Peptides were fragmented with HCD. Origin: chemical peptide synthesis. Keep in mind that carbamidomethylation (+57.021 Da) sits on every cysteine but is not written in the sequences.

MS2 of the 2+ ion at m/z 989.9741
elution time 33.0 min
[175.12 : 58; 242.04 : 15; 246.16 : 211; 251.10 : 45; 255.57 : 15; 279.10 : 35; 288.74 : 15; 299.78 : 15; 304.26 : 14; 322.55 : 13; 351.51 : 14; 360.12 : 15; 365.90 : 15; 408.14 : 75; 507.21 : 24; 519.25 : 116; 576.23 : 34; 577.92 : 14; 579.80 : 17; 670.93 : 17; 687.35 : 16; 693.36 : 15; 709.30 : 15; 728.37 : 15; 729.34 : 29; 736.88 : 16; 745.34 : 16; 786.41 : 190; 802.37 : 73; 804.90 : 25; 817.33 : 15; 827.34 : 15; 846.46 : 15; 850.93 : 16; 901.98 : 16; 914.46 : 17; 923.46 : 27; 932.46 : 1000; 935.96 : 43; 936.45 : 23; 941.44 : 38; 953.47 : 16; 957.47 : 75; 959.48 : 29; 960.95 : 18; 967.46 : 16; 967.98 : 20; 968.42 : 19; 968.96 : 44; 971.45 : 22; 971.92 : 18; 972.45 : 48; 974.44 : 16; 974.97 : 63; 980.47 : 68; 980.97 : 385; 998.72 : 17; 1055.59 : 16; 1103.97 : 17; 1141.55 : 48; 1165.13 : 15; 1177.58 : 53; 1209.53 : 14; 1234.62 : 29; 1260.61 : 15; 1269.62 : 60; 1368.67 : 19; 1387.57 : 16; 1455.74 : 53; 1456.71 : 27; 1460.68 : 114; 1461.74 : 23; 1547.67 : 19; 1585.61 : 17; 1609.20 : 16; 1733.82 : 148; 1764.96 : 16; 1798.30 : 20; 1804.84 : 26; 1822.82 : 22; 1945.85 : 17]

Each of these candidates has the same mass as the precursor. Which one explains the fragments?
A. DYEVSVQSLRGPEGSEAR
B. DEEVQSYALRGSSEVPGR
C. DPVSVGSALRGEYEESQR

Answer: A (DYEVSVQSLRGPEGSEAR).

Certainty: 99%
Peak assignments: y1 175.12, y2 246.16, a2 251.10, b2 279.10, b3 408.14, b4 507.21, y5 519.25, b5-H2O 576.23, y11++ 579.80, y13++ 693.36, y14-NH3++ 728.37, y14++ 736.88, y7 745.34, y15++ 786.41, y8 802.37, y16++ 850.93, y17-H2O++ 923.46, y17++ 932.46, y9-NH3 941.44, p-H2O++ 980.97, y11-NH3 1141.55, b10 1177.58, b11 1234.62, y12-NH3 1269.62, y13-NH3 1368.67, y14-NH3 1455.74, b13 1460.68, b16 1733.82, b17 1804.84